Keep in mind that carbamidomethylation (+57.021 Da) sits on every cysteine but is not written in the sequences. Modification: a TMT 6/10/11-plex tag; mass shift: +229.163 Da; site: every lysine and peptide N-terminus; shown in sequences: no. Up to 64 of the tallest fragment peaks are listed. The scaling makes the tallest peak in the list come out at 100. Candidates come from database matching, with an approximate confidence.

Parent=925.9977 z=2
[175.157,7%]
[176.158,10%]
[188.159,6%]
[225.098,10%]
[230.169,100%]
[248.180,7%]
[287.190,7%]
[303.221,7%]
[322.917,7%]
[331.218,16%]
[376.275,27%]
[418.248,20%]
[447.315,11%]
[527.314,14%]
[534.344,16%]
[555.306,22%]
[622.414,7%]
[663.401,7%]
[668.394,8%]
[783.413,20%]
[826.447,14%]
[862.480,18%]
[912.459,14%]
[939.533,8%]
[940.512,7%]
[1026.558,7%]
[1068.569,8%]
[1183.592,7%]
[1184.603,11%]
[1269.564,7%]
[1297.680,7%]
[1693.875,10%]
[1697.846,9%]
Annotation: intact tag = 230.17 | y1 = 376.28 | b3 = 555.31 | b5 = 783.41 | b2 = 418.25 | b1 = 331.22 | y3 = 534.34 | b6 = 912.46 | a3 = 527.31 | y5 = 826.45 | y2 = 447.32 | internal SH = 225.10 | b4 = 668.39 | y6 = 939.53 | y7 = 1068.57 | y8 = 1183.59 | a1 = 303.22
Interpretation: TSHIDELYESAK
Conf.: firm
Calculated mass: 1849.9827 Da | Precursor mass error: -1.0 ppm | Matched intensity: 71% | Bonds covered: 10 of 11

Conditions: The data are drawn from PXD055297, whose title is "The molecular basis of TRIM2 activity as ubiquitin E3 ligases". Organisms in this study: Homo sapiens and Mus musculus. Sample conditions: method: TMT isobaric labelling, high pH reversed-phase fractionation, nanoLC-MS/MS DDA; fraction: fraction 10. Digestion: trypsin. These are HCD spectra.